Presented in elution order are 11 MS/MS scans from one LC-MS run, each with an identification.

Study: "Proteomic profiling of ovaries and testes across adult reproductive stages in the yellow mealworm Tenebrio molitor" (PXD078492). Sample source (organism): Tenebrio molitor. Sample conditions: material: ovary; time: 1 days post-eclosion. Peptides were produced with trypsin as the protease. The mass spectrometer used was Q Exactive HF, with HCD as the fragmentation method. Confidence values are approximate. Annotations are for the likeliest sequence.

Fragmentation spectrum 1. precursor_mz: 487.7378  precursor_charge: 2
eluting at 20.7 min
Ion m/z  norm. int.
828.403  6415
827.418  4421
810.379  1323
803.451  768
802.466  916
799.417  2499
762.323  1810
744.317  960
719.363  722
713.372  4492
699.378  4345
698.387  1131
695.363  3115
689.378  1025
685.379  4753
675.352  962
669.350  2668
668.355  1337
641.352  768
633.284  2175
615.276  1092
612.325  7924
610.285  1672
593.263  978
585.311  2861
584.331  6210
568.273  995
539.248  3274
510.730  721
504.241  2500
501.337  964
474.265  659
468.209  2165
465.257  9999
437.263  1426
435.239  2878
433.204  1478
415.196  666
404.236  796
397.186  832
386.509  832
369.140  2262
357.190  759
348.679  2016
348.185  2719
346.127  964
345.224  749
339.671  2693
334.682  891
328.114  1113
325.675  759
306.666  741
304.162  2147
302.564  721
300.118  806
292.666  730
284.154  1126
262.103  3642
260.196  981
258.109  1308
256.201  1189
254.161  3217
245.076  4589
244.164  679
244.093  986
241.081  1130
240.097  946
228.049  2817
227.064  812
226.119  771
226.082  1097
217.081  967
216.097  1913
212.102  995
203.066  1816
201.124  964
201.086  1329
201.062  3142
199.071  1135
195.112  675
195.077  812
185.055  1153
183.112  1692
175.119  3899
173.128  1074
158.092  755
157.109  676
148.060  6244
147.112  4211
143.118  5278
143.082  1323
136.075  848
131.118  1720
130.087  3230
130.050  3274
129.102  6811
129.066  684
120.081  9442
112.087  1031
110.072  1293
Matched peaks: 148.060 [y1 +E]; 262.103 [y2 +N]; 254.161 [b2 +RP]; 465.257 [b4 +PN]; 612.325 [b5 +F]; 306.666 [b5(2+)]; 713.372 [b6 +T]; 357.190 [b6(2+)]; 827.418 [b7 +N]; 130.050 [y1-H2O]; 244.093 [y2-H2O]; 245.076 [y2-NH3]; 346.127 [y3-NH3]; 695.363 [b6-H2O]; 348.185 [b6-H2O(2+)]; 348.679 [b6-NH3(2+)]; 437.263 [a4]; 584.331 [a5]; 685.379 [a6]; 799.417 [a7]; 112.087 [immonium R-NH3]; 120.081 [immonium F]
Call: RPPNFTNE [confident]
Matched intensity: 40% | Backbone bonds with an ion: 5 of 7 | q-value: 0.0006 | Neutral mass: 973.461 Da | Order taken from the database: R1-P2, P3-N4

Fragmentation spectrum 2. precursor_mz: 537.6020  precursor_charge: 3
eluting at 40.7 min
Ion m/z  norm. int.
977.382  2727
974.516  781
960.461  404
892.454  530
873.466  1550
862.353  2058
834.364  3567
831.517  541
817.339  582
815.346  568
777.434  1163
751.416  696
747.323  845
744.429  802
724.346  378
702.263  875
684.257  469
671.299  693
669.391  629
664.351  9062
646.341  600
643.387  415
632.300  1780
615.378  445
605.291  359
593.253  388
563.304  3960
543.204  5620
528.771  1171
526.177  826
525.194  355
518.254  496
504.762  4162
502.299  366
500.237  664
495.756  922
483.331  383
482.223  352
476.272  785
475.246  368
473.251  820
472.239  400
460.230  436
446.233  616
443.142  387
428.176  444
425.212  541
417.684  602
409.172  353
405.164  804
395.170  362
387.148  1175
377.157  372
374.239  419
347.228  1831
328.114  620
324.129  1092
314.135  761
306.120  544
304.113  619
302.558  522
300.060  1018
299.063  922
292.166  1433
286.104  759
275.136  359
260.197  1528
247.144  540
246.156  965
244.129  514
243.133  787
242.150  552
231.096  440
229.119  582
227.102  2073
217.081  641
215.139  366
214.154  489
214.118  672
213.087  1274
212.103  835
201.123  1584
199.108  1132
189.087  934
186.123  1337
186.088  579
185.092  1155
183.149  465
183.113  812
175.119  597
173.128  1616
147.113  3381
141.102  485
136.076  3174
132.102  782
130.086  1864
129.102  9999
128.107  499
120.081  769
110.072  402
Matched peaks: 147.113 [y1 +K]; 260.197 [y2 +I]; 347.228 [y3 +S]; 476.272 [y4 +E]; 563.304 [y5 +S]; 664.351 [y6 +T]; 777.434 [y7 +L]; 892.454 [y8 +D]; 292.166 [b2 +YK]; 518.254 [b4 +PE]; 605.291 [b5 +S]; 834.364 [b7 +ND]; 417.684 [b7(2+)]; 129.102 [y1-H2O]; 130.086 [y1-NH3]; 646.341 [y6-H2O]; 275.136 [b2-NH3]; 817.339 [b7-NH3]; 409.172 [b7-NH3(2+)]; 286.104 [int. SES-H2O]; 304.113 [int. SES]; 314.135 [int. PES]; 405.164 [int. TSES]; 428.176 [int. PESN]; 543.204 [int. PESND]; 136.076 [immonium Y]
Call: YKPESNDLTSESIK [confident]
Matched intensity: 47% | Backbone bonds with an ion: 11 of 13 | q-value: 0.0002 | Neutral mass: 1609.784 Da | Order taken from the database: Y1-K2, P3-E4

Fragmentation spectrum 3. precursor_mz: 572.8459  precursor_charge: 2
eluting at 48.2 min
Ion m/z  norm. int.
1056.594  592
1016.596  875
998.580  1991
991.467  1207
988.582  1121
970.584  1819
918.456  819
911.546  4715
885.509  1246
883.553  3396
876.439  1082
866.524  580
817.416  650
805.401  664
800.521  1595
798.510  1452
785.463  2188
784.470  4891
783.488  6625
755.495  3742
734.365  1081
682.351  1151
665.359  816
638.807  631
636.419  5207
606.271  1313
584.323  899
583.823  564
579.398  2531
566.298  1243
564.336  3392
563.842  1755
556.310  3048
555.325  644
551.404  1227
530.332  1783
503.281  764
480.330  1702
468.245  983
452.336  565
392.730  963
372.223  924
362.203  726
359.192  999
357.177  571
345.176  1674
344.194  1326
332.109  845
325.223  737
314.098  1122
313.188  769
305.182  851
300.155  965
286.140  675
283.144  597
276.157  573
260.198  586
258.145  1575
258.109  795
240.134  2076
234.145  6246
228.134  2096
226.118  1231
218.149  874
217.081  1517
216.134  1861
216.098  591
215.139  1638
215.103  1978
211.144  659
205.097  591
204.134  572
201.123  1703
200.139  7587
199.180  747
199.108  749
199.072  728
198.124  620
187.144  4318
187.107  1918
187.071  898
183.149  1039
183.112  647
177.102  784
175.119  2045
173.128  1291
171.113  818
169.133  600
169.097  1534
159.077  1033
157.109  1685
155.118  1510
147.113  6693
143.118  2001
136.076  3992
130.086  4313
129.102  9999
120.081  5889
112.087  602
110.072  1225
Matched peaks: 147.113 [y1 +K]; 234.145 [y2 +S]; 362.203 [y3 +Q]; 566.298 [y5 +GF]; 665.359 [y6 +V]; 988.582 [y9 +PLL]; 480.330 [b4]; 579.398 [b5 +V]; 636.419 [b6 +G]; 783.488 [b7 +F]; 911.546 [b8 +Q]; 998.580 [b9 +S]; 129.102 [y1-H2O]; 130.086 [y1-NH3]; 216.134 [y2-H2O]; 344.194 [y3-H2O]; 345.176 [y3-NH3]; 452.336 [a4]; 551.404 [a5]; 755.495 [a7]; 883.553 [a8]; 970.584 [a9]; 563.842 [precursor-H2O(2+)]; 564.336 [precursor-NH3(2+)]; 112.087 [immonium R-NH3]; 120.081 [immonium F]
Call: RPLLVGFQSK [confident]
Matched intensity: 45% | Backbone bonds with an ion: 7 of 9 | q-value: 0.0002 | Neutral mass: 1143.677 Da | Order taken from the database: P2-L4
Probably co-isolated: ASVTPLAGEVAK (2+), giving 159.077 [b2]; 218.149 [y2]; 258.145 [b3]; 359.192 [b4]; 503.281 [y5]; 885.509 [y9]

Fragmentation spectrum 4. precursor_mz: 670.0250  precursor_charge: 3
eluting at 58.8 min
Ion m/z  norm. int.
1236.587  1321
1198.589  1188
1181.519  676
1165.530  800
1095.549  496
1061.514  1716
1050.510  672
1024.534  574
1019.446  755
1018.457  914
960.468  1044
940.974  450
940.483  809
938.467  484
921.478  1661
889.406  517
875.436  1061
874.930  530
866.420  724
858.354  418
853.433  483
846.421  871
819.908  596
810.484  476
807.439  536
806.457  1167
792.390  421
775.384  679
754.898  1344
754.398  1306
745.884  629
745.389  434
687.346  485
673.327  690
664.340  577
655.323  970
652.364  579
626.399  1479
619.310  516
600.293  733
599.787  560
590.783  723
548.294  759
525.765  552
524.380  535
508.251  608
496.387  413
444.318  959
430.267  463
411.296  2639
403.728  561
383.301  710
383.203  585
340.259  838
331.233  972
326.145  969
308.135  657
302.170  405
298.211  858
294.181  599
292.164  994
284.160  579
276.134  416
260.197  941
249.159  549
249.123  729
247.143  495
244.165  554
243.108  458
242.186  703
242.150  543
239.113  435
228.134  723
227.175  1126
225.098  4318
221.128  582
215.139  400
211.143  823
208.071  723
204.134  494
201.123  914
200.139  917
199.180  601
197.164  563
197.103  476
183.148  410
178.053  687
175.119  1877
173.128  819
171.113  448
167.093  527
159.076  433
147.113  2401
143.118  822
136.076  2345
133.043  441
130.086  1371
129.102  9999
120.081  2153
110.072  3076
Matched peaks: 175.119 [y1 +R]; 775.384 [y6]; 846.421 [y7 +A]; 960.468 [y8 +N]; 1061.514 [y9 +T]; 1198.589 [y10 +H]; 599.787 [y10(2+)]; 754.398 [y13(2+) +PLV]; 819.908 [y14(2+) +M]; 940.483 [y16(2+) +IQ]; 242.186 [b2 +KI]; 810.484 [b7]; 590.783 [y10-H2O(2+)]; 745.389 [y13-H2O(2+)]; 745.884 [y13-NH3(2+)]; 874.930 [y15-H2O(2+)]; 875.436 [y15-NH3(2+)]; 664.340 [precursor-NH3(3+)]; 110.072 [immonium H]; 133.043 [immonium C(cam)]; 600.293 [y10(2+) iso1]; 754.898 [y13(2+) iso1]
Call: KIQMPLVHTNAC[Carbamidomethyl]QQALR [confident]
Matched intensity: 22% | Backbone bonds with an ion: 10 of 16 | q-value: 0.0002 | Neutral mass: 2007.053 Da | Order taken from the database: P5-V7, C12-L16

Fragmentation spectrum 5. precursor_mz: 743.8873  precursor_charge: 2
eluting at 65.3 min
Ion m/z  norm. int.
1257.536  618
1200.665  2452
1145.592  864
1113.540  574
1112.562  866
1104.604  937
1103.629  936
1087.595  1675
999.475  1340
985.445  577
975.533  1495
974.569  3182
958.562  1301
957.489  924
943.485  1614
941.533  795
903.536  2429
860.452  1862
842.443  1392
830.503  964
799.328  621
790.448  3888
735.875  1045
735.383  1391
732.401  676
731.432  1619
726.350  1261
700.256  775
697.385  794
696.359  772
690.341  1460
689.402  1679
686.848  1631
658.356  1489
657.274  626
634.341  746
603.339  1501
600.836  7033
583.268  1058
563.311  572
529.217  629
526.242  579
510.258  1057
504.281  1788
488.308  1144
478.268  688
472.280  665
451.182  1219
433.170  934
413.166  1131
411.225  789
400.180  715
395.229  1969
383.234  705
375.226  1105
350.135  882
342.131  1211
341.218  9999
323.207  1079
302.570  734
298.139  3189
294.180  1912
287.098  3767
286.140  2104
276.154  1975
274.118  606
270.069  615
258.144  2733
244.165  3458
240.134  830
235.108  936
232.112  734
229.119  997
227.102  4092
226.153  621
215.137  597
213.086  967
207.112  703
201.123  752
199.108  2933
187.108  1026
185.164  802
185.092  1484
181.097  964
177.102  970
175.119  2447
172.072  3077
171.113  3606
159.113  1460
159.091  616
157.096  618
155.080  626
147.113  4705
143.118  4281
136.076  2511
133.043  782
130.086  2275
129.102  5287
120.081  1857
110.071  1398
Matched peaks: 147.113 [y1 +K]; 276.154 [y2 +E]; 375.226 [y3 +V]; 488.308 [y4 +I]; 603.339 [y5 +D]; 731.432 [y6 +K]; 830.503 [y7 +V]; 958.562 [y8 +Q]; 1087.595 [y9 +E]; 1200.665 [y10 +L]; 600.836 [y10(2+)]; 658.356 [y11(2+) +D]; 172.072 [b2 +NG]; 287.098 [b3 +D]; 400.180 [b4 +L]; 529.217 [b5 +E]; 657.274 [b6 +Q]; 999.475 [b9 +VKD]; 1112.562 [b10 +I]; 129.102 [y1-H2O]; 130.086 [y1-NH3]; 258.144 [y2-H2O]; 941.533 [y8-NH3]; 270.069 [b3-NH3]; 735.383 [precursor-NH3(2+)]
Call: NGDLEQVKDIVEK [fairly confident]
Matched intensity: 32% | Backbone bonds with an ion: 11 of 12 | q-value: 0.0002 | Neutral mass: 1485.760 Da | Order taken from the database: N1-G2
Probably co-isolated: GLDPEALTGKYPPK (2+), giving 171.113 [b2]; 244.165 [y2]; 286.140 [b3]; 341.218 [y3]; 504.281 [y4]; 583.268 [b6]; 689.402 [y6]; 696.359 [b7]; 790.448 [y7]; 974.569 [y9]

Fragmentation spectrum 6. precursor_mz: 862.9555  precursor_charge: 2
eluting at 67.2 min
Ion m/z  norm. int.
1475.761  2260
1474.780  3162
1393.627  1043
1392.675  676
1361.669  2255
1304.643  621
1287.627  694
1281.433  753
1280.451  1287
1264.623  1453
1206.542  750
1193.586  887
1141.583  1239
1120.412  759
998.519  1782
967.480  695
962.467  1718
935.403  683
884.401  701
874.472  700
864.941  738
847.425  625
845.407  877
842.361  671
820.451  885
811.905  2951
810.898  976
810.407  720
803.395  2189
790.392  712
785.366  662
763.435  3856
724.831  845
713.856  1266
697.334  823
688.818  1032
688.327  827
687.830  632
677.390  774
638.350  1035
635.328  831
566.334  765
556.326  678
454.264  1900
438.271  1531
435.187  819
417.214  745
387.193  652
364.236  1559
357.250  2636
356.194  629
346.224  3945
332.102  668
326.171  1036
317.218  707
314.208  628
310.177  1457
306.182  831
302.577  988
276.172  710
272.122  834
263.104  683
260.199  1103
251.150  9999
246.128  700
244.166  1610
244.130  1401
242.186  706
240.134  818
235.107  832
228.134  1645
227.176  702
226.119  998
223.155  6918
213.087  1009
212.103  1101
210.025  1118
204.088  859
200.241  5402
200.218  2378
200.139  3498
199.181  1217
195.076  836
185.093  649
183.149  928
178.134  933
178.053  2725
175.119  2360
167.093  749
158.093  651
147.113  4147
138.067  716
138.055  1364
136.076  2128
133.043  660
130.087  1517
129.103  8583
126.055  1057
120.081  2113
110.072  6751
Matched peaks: 147.113 [y1 +K]; 310.177 [y2 +Y]; 438.271 [y3 +K]; 763.435 [y6 +PLD]; 1141.583 [y9 +SYQ]; 1304.643 [y10 +Y]; 1361.669 [y11 +G]; 1474.780 [y12 +L]; 251.150 [b2 +HL]; 364.236 [b3 +L]; 962.467 [b8]; 1287.627 [b11 +PLD]; 129.103 [y1-H2O]; 130.087 [y1-NH3]; 874.472 [y7-NH3]; 346.224 [b3-H2O]; 635.328 [b11-H2O(2+)]; 223.155 [a2]; 326.171 [int. PLD]; 454.264 [int. PLDK]; 110.072 [immonium H]; 136.076 [immonium Y]
Call: HLLGYSYQPLDKYK [confident]
Matched intensity: 43% | Backbone bonds with an ion: 8 of 13 | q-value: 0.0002 | Neutral mass: 1723.896 Da | Order taken from the database: H1-L2, S6-Q8, P9-D11

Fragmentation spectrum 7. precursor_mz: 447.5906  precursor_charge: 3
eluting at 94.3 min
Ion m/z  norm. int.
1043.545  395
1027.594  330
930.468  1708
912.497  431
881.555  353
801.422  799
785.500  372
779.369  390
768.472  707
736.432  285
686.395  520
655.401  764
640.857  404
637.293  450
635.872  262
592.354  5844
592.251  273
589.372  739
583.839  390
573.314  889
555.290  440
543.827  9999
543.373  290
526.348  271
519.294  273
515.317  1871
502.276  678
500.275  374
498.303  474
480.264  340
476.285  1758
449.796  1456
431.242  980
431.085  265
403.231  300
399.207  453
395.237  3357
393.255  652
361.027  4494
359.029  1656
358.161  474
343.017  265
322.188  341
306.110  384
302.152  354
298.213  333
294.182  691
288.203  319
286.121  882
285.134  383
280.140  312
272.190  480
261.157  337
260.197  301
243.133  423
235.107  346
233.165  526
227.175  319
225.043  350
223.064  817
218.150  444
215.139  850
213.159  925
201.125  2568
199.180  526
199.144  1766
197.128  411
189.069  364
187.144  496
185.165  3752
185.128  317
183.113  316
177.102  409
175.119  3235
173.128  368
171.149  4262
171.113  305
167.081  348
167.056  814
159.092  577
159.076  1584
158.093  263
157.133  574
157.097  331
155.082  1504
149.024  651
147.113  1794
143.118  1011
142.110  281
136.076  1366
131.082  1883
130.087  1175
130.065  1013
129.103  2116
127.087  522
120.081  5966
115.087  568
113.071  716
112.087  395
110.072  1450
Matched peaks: 147.113 [y1 +K]; 294.182 [y2 +F]; 431.242 [y3 +H]; 502.276 [y4 +A]; 573.314 [y5 +A]; 686.395 [y6 +L]; 801.422 [y7 +D]; 930.468 [y8 +E]; 1043.545 [y9 +I]; 199.144 [b2 +VV]; 298.213 [b3 +V]; 129.103 [y1-H2O]; 130.087 [y1-NH3]; 243.133 [y4-NH3(2+)]; 171.149 [a2]; 280.140 [int. AAH]; 358.161 [int. IED]; 110.072 [immonium H]; 120.081 [immonium F]
Call: VVVIEDLAAHFK [confident]
Matched intensity: 26% | Backbone bonds with an ion: 10 of 11 | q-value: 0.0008 | Neutral mass: 1339.750 Da | Order taken from the database: none

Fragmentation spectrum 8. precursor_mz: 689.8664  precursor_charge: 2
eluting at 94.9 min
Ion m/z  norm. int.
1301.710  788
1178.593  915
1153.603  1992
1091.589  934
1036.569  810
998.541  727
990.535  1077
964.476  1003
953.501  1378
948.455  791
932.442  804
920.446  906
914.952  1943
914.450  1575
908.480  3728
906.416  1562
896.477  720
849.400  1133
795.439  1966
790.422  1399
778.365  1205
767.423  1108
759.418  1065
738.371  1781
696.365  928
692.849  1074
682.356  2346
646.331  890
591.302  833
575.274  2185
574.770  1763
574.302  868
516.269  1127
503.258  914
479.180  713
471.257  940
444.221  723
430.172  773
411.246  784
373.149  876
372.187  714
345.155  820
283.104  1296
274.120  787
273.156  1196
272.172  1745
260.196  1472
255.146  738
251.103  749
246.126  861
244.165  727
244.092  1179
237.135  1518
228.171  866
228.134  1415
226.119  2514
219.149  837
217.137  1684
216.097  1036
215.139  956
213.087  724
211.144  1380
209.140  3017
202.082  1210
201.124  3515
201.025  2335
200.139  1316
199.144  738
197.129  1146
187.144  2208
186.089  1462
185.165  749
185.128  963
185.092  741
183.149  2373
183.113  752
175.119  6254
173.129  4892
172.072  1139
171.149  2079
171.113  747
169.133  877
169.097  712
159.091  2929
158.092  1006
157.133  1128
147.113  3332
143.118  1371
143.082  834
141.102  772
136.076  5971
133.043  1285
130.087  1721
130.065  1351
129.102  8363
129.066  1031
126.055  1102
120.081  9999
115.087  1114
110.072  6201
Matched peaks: 147.113 [y1 +K]; 260.196 [y2 +I]; 591.302 [y5 +SED]; 738.371 [y6 +F]; 908.480 [y8 +GI]; 1178.593 [y11 +GNV]; 201.124 [b2 +SL]; 372.187 [b4 +GN]; 471.257 [b5 +V]; 129.102 [y1-H2O]; 130.087 [y1-NH3]; 183.113 [b2-H2O]; 173.129 [a2]; 479.180 [int. FSED]; 120.081 [immonium F]
Call: SLGNVGIFSEDIK [confident]
Matched intensity: 27% | Backbone bonds with an ion: 7 of 12 | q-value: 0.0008 | Neutral mass: 1377.718 Da | Order taken from the database: S1-L2, G3-N4, G6-I7, S9-D11

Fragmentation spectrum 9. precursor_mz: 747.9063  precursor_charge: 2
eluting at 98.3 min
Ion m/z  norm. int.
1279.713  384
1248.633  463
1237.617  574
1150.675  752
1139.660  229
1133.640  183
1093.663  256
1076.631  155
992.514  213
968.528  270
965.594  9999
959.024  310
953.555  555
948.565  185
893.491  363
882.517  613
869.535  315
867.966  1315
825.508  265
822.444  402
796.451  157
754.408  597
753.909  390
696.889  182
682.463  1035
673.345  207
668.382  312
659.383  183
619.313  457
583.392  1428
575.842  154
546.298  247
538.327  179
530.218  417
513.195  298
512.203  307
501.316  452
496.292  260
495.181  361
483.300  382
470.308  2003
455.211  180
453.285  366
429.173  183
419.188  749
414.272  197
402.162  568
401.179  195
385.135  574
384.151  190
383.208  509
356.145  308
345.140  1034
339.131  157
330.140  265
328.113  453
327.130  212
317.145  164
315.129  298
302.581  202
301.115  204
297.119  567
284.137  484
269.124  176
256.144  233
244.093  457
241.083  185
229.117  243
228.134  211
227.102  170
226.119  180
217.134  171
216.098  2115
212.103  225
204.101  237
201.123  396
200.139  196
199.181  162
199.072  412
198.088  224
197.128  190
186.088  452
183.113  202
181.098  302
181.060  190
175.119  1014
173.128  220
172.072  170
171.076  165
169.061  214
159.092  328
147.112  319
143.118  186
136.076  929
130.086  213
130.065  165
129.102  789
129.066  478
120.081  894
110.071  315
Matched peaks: 175.119 [y1 +R]; 470.308 [y4 +PVV]; 583.392 [y5 +L]; 682.463 [y6 +V]; 965.594 [y8 +PW]; 483.300 [y8(2+)]; 1150.675 [y10 +GQ]; 575.842 [y10(2+)]; 1279.713 [y11 +E]; 216.098 [b2 +TN]; 345.140 [b3 +E]; 402.162 [b4 +G]; 530.218 [b5 +Q]; 453.285 [y4-NH3]; 948.565 [y8-NH3]; 1076.631 [y9-NH3]; 1133.640 [y10-NH3]; 198.088 [b2-H2O]; 199.072 [b2-NH3]; 327.130 [b3-H2O]; 328.113 [b3-NH3]; 384.151 [b4-H2O]; 385.135 [b4-NH3]; 513.195 [b5-NH3]; 317.145 [a3]; 186.088 [int. GQ]; 197.128 [int. PV]; 226.119 [int. QP]; 244.093 [int. NE]; 256.144 [int. PW-CO]; 284.137 [int. PW]; 297.119 [int. EGQ-H2O]; 301.115 [int. NEG]; 315.129 [int. EGQ]; 383.208 [int. PWV]; 429.173 [int. NEGQ]; 496.292 [int. PWVL]; 159.092 [immonium W]
Call: TNEGQPWVLPVVR [confident]
Matched intensity: 59% | Backbone bonds with an ion: 8 of 12 | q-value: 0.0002 | Neutral mass: 1493.798 Da | Order taken from the database: T1-N2, P6-W7, P10-V12

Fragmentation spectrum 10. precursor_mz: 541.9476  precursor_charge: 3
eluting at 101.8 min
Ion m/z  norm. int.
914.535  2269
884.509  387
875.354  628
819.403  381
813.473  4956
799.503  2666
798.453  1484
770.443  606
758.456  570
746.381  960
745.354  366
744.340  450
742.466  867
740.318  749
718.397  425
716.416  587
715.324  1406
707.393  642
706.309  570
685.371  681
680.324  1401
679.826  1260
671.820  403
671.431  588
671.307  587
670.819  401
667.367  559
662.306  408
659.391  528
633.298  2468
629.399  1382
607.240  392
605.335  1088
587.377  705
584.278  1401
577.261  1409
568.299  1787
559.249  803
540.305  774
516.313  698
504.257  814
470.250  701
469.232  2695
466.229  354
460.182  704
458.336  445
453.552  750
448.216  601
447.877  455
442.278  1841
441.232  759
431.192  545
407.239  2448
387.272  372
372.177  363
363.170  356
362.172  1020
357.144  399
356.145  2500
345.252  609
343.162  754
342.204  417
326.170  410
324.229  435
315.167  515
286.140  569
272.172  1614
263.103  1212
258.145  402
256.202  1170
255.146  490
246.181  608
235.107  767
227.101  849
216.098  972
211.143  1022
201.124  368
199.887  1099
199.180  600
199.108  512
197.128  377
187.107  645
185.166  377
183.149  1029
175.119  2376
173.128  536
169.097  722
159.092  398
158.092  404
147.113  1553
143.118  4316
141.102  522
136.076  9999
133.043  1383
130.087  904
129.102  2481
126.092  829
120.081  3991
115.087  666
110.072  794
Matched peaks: 147.113 [y1 +K]; 246.181 [y2 +V]; 345.252 [y3 +V]; 173.128 [y3(2+)]; 458.336 [y4 +I]; 587.377 [y5 +E]; 716.416 [y6 +E]; 813.473 [y7 +P]; 407.239 [y7(2+)]; 884.509 [y8 +A]; 263.103 [b2 +FD]; 362.172 [b3 +V]; 577.261 [b5 +SQ]; 740.318 [b6 +Y]; 129.102 [y1-H2O]; 130.087 [y1-NH3]; 431.192 [b4-H2O]; 559.249 [b5-H2O]; 235.107 [a2]; 315.167 [int. VSQ]; 342.204 [int. EIV]; 356.145 [int. PEE]; 372.177 [int. EEI]; 469.232 [int. PEEI]; 568.299 [int. PEEIV]; 667.367 [int. PEEIVV]; 120.081 [immonium F]; 136.076 [immonium Y]
Call: FDVSQYAPEEIVVK [confident]
Matched intensity: 42% | Backbone bonds with an ion: 11 of 13 | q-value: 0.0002 | Neutral mass: 1622.821 Da | Order taken from the database: F1-D2, S4-Q5

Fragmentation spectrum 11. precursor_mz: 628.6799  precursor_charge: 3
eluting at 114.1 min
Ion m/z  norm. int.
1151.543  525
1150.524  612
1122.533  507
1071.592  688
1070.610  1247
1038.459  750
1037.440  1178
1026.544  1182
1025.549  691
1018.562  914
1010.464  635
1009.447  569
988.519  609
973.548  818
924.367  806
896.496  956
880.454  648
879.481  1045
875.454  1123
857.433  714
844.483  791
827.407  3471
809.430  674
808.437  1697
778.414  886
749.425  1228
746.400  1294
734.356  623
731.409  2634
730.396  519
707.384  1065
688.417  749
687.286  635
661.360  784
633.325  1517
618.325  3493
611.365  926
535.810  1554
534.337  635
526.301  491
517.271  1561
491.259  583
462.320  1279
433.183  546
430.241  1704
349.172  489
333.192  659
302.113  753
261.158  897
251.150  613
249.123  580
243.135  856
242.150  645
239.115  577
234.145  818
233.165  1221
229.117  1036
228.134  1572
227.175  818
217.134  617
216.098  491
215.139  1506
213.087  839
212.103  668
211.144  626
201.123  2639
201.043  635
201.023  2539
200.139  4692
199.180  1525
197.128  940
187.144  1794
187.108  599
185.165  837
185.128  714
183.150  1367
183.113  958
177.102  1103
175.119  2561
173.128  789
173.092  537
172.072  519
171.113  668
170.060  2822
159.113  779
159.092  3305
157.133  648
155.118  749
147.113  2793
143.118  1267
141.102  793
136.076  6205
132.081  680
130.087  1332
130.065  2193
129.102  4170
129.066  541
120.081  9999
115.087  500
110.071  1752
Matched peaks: 147.113 [y1 +K]; 234.145 [y2 +S]; 349.172 [y3 +D]; 633.325 [y6 +GNL]; 746.400 [y7 +L]; 875.454 [y8 +E]; 988.519 [y9 +L]; 251.150 [b2 +IH]; 534.337 [b5 +LGL]; 749.425 [b7 +SQ]; 896.496 [b8 +F]; 129.102 [y1-H2O]; 130.087 [y1-NH3]; 857.433 [y8-H2O]; 808.437 [y15-H2O(2+)]; 731.409 [b7-H2O]; 879.481 [b8-NH3]; 110.071 [immonium H]; 120.081 [immonium F]
Call: IHLGLSQFLELGNLDSK [confident]
Matched intensity: 27% | Backbone bonds with an ion: 10 of 16 | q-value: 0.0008 | Neutral mass: 1883.018 Da | Order taken from the database: I1-H2, L3-L5, S6-Q7, G12-L14